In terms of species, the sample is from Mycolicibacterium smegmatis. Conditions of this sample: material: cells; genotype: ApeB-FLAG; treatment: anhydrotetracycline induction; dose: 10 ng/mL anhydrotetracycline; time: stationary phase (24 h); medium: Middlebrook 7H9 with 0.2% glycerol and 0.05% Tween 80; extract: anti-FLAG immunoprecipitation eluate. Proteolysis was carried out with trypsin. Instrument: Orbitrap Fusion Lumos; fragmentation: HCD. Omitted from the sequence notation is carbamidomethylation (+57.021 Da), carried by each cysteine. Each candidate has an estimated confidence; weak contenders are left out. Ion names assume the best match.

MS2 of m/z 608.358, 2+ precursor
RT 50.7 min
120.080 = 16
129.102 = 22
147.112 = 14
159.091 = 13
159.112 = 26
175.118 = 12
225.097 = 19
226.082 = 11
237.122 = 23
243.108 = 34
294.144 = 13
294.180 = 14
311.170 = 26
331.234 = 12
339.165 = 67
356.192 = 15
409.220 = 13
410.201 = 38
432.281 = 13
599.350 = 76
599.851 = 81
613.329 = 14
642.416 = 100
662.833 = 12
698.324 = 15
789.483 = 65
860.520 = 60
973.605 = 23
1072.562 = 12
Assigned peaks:
- imm. F, 120.080
- y1-18, 129.102
- y1, 147.112
- b2-18, 225.097
- b2-17, 226.082
- b2, 243.108
- y3, 331.234
- b3-17, 339.165
- b3, 356.192
- b4-18, 409.220
- b4-17, 410.201
- y4, 432.281
- p-18^2+, 599.350
- p-18^2+ iso1, 599.851
- y6, 642.416
- y7, 789.483
- y8, 860.520
- y9, 973.605
Match: QNIAFPLTLAK
Confidence: 0.99
Formula: C57H94N14O15
Calculated mass: 1214.7023 Da
Matched intensity: 79%
Cleavages seen: 7 of 10
Source protein: Trehalose import ATP-binding protein SugC (sugC, I7FJ82)
Residues: 99-109
Measured neutral mass: 1214.701 Da
Order not shown by the fragments: Q1-N2, P6-L7, L9-A10